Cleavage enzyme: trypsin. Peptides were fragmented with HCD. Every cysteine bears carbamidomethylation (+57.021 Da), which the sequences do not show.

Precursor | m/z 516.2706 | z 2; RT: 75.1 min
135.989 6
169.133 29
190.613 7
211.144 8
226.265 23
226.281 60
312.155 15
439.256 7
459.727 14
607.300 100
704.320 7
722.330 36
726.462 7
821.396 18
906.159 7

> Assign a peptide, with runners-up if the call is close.
LPVDPMFGR
Assignment confidence: 0.99
Next best: none in contention

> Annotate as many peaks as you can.
* 211.144 = b2
* 312.155 = internal-PVD
* 459.727 = y8++
* 607.300 = y5
* 704.320 = y6-H2O
* 722.330 = y6
* 821.396 = y7

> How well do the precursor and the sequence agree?
Since the calculated m/z is 516.2708, the error works out to -0.3 ppm.

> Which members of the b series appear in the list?
b2.

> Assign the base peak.
The annotation at m/z 607.300 is y5, which stands for the last 5 residues (PMFGR), charge 1+.

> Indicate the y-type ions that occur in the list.
y5, y6, y7 and y8.